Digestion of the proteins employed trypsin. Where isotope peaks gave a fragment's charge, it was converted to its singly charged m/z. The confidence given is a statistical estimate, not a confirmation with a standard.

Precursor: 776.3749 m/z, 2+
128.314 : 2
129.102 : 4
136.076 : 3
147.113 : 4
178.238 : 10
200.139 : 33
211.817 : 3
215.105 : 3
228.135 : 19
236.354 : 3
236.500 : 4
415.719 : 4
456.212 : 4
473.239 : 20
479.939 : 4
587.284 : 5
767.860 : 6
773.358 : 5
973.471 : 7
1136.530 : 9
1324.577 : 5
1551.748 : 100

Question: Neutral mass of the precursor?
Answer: The m/z less the proton mass (1.00728), all multiplied by 2, is 1550.735 Da.

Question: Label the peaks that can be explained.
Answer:
129.102	y1-H2O
136.076	Y immonium
147.113	y1
200.139	a2
228.135	b2
456.212	y4-NH3
473.239	y4
587.284	y5
767.860	precursor-NH3^2+
773.358	y6
973.471	y8
1136.530	y9
1551.748	precursor

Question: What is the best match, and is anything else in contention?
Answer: NISTYTVWNPDNK
How sure: secure, 99%

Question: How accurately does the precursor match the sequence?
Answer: m/z (calc) = 776.3755; error = -0.8 ppm.

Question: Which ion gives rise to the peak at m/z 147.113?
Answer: The m/z 147.113 peak is y1, meaning the last residue (K), charge 1+.

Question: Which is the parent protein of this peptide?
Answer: Uncharacterized protein LOC113508424 isoform X1 (LOC113508424, A0A7E5X4B8, Trichoplusia ni), residues 1219 to 1231.

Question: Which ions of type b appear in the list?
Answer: b2.